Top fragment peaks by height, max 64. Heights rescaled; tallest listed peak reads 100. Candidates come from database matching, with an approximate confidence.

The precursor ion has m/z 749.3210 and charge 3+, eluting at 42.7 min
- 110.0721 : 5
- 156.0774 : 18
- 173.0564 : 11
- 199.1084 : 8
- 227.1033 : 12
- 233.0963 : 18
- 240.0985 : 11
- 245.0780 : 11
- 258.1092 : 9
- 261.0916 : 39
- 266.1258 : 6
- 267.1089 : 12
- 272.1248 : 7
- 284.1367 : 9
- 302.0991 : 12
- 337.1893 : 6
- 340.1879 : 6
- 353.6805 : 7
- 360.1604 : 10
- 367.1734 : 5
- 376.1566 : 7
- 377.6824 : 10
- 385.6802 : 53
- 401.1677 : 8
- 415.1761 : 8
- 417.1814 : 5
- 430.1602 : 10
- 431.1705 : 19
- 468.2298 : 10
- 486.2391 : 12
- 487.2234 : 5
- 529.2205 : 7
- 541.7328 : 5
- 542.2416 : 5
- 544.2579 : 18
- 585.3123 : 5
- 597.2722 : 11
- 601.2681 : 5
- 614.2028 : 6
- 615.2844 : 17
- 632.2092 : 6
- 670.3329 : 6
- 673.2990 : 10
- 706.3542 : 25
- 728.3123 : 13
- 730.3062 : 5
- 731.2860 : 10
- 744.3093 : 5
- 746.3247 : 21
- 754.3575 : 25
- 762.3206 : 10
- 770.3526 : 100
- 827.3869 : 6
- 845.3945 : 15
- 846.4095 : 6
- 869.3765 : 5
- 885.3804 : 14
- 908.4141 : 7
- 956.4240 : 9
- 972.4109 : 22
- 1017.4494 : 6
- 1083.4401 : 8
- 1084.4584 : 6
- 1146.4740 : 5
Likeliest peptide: MEVGPTMVGDEQSDPELM[Oxidation]QH (confident, 99%)
Mods: oxidation on M18
Elemental formula: C91H144N24O36S3
Theoretical neutral mass: 2244.9337 Da
Precursor mass error: +3.3 ppm
Cleavages seen: 15 of 19
Taxon: Homo sapiens
Measured neutral mass: 2244.941 Da
Order not shown by the fragments: M1-E2, P5-T6, G9-D10, E11-Q12
Peaks accounted for:
- 110.0721 : 5 immonium H
- 156.0774 : 18 y1
- 173.0564 : 11 GD internal
- 199.1084 : 8 PT internal
- 227.1033 : 12 PE internal
- 233.0963 : 18 a2
- 240.0985 : 11 EQ-H2O internal
- 245.0780 : 11 DE internal
- 258.1092 : 9 EQ internal
- 261.0916 : 39 b2
- 266.1258 : 6 y2-H2O
- 267.1089 : 12 y2-NH3
- 272.1248 : 7 VGD internal
- 284.1367 : 9 y2
- 302.0991 : 12 GDE internal
- 337.1893 : 6 n/a
- 340.1879 : 6 PEL internal
- 353.6805 : 7 y6-CH4SO(2+)
- 360.1604 : 10 b3
- 367.1734 : 5 y3-CH4SO
- 376.1566 : 7 n/a
- 377.6824 : 10 n/a
- 385.6802 : 53 y6(2+)
- 401.1677 : 8 VGDE internal
- 415.1761 : 8 n/a
- 417.1814 : 5 b4
- 430.1602 : 10 GDEQ internal
- 431.1705 : 19 y3
- 468.2298 : 10 n/a
- 486.2391 : 12 PTMVG internal
- 487.2234 : 5 PELM[Oxidation] internal
- 529.2205 : 7 n/a
- 541.7328 : 5 y9-H2O(2+)
- 542.2416 : 5 n/a
- 544.2579 : 18 y4
- 585.3123 : 5 n/a
- 597.2722 : 11 b6-H2O
- 601.2681 : 5 PTMVGD internal
- 614.2028 : 6 n/a
- 615.2844 : 17 b6
- 632.2092 : 6 n/a
- 670.3329 : 6 n/a
- 673.2990 : 10 y5
- 706.3542 : 25 y6-CH4SO
- 728.3123 : 13 b7-H2O
- 730.3062 : 5 n/a
- 731.2860 : 10 n/a
- 744.3093 : 5 n/a
- 746.3247 : 21 b7
- 754.3575 : 25 n/a
- 762.3206 : 10 n/a
- 770.3526 : 100 y6
- 827.3869 : 6 b8-H2O
- 845.3945 : 15 b8
- 846.4095 : 6 n/a
- 869.3765 : 5 n/a
- 885.3804 : 14 y7
- 908.4141 : 7 y8-CH4SO
- 956.4240 : 9 n/a
- 972.4109 : 22 y8
- 1017.4494 : 6 b10
- 1083.4401 : 8 y9-NH3
- 1084.4584 : 6 n/a
- 1146.4740 : 5 n/a

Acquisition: The sample is from Homo sapiens. Fragmented by HCD.